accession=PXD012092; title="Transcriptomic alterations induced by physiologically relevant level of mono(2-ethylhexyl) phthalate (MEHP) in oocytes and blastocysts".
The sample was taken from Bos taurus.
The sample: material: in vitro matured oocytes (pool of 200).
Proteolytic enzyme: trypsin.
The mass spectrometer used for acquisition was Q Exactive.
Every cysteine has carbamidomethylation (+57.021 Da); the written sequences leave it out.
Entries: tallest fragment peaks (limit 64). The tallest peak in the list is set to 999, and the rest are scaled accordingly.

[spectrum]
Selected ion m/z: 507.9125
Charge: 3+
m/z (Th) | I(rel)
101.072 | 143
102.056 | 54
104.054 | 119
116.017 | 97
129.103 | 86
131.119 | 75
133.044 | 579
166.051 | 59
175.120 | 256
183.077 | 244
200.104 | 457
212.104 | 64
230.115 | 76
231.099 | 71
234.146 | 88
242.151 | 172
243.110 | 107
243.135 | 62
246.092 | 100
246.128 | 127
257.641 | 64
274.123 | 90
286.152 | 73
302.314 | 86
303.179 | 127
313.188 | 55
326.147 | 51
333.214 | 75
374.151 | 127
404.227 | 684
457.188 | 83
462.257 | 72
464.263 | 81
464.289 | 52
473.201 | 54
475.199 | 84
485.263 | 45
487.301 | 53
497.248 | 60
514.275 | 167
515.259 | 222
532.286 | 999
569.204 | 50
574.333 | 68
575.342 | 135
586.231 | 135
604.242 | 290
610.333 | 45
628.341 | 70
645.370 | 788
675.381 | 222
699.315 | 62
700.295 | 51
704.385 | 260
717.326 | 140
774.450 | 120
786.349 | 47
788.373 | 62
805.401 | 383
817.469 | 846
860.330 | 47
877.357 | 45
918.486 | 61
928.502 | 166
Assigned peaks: y1+ +R 175.12; y2+ +Q 303.18; y3+ +T 404.23; y4+ +Q 532.29; y5+ +L 645.37; y6+ +C 805.40; y7+ +L 918.49; b2+ +MN 246.09; b3+ +Q 374.15; b4+ +T 475.20; b5+ +E 604.24; b6+ +L 717.33; b7+ +C 877.36; y2-NH3+ 286.15; y4-H2O+ 514.28; y4-NH3+ 515.26; y4-H2O++ 257.64; y5-NH3+ 628.34; y6-NH3+ 788.37; b4-H2O+ 457.19; b5-H2O+ 586.23; b6-H2O+ 699.32; b6-NH3+ 700.30; b7-NH3+ 860.33; internal QT-H2O 212.10; internal QT 230.12; internal TE 231.10; internal LQ 242.15; internal NQ 243.11; internal EL 243.14; internal LC-CO 246.13; internal LC 274.12; internal NQTE 473.20; imm(Q) 101.07; imm(E) 102.06; imm(M) 104.05; imm(C(cam)) 133.04
Candidate: MNQTELCLQTQR, 99%
Formula: C60H104N20O22S2 | Monoisotopic mass: 1520.7075 Da | Share of listed intensity explained: 65% | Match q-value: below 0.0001 | Neutral mass: 1520.716 Da | Stretches of unproven order: M1-N2